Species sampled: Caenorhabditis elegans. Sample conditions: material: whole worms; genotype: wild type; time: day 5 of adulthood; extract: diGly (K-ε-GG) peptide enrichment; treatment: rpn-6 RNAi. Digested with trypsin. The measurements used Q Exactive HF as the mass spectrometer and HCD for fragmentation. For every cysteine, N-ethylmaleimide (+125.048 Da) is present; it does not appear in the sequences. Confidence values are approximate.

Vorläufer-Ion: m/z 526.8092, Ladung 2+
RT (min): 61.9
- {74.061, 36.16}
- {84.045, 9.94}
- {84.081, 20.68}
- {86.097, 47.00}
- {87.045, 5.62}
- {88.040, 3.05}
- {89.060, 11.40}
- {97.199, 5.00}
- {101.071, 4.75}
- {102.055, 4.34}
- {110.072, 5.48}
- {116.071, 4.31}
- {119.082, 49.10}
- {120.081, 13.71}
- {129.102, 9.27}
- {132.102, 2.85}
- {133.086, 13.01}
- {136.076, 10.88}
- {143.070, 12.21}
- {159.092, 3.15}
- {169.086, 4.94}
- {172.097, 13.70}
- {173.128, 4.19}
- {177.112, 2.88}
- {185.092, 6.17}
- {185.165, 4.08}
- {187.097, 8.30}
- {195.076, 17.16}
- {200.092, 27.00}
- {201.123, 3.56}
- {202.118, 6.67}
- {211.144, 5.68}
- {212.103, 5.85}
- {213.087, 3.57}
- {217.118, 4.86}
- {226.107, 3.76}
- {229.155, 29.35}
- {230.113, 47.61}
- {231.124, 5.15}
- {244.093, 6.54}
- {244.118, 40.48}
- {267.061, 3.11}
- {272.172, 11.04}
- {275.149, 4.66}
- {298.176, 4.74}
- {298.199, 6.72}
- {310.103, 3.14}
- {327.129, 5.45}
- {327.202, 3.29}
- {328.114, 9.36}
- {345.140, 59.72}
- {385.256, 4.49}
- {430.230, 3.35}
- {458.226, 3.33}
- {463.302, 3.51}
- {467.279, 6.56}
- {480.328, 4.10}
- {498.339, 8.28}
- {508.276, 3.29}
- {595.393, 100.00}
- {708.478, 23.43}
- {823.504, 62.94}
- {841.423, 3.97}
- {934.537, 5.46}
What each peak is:
y5 595.393
y7 823.504
b3 345.140
b2 230.113
immonium L/I 86.097
a1 74.061
y6 708.478
y2 272.172
immonium Q-NH3 84.045
b3-NH3 328.114
y4 498.339
y5 2+ 298.199
a2 202.118
y8-H2O 2+ 467.279
int. QD 244.093
b2-H2O 212.103
int. LP 211.144
y8-NH3 934.537
b3-H2O 327.129
immonium Q 101.071
y3 385.256
y1 116.071
y4-H2O 480.328
b2-NH3 213.087
a4 430.230
b4 458.226
immonium D 88.040
Sequence: TQDLPLIRP
Assignment confidence: very strong, 99%
Runners-up: none close
Chemical formula: C47H81N13O14
Calculated mass: 1051.6026 Da
Mass error: +1.2 ppm
Backbone bonds with an ion: 7 of 8
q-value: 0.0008
Measured neutral mass: 1051.604 Da
Specificity: one end was not made by the enzyme